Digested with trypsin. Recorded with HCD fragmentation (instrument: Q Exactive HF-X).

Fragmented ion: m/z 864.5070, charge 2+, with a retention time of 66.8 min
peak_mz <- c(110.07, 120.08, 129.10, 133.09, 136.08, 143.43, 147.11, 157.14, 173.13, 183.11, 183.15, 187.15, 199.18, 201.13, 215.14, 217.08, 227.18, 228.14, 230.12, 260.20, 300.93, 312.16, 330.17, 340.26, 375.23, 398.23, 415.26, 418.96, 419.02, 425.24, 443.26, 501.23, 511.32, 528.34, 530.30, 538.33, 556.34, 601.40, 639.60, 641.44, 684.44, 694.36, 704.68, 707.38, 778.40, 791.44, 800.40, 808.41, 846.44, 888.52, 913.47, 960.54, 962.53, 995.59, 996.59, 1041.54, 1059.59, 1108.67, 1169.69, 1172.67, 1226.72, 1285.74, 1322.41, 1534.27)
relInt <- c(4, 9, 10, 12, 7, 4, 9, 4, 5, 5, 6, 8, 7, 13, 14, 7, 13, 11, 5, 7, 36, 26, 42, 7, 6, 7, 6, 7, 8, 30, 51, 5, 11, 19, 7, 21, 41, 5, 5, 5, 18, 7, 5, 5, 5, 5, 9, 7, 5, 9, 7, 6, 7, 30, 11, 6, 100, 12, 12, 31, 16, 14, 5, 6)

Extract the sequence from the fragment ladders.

Precursor (2+) at m/z 864.5070: neutral mass 1726.999 Da.

Start at 19.018 (water plus a proton) and follow the y series from the C-terminus:
y1 147.11: +128.09 = K
y2 260.20: +113.09 = L/I
y3 375.23: +115.03 = D
y5 601.40: +226.17 = possibly L/I + L/I
y ion 962.53: +361.13 = an unread stretch
y ion 1059.59: +97.06 = P
y ion 1172.67: +113.08 = L/I
From the last y ion to the whole peptide (MH+): 555.34 = an unread stretch

The b ions, taken from the N-terminus, build up from a proton (1.007):
b2 201.13: +200.12 = perhaps L/I + S, or T + V (order unknown)
b3 330.17: +129.04 = E
b4 443.26: +113.09 = L/I
b5 556.34: +113.08 = L/I

Combined: <gap 200.12>ELLLP<gap 361.13><gap 226.17>DLK. These steps give only the mass of each gap. Any L could be I.

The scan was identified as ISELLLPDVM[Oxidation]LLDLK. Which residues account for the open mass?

200.12 Da is IS, whose residues add up to 200.116.
361.13 Da is DVM[Oxidation], whose residues add up to 361.131.
226.17 Da is LL, whose residues add up to 226.168.
Peptide mass: 1726.979 Da (calculated).

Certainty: high, 99%
Assignments:
mz,ion
147.11,y1
260.20,y2
375.23,y3
601.40,y5
962.53,y8
1059.59,y9
530.30,y9(2+)
1172.67,y10
201.13,b2
330.17,b3
443.26,b4
556.34,b5
129.10,y1-H2O
684.44,y6-CH4SO
995.59,y9-CH4SO
1108.67,y10-CH4SO
183.11,b2-H2O
312.16,b3-H2O
425.24,b4-H2O
538.33,b5-H2O
173.13,a2
415.26,a4
528.34,a5
199.18,int. LL-CO
217.08,int. SE
227.18,int. LL
340.26,int. LLL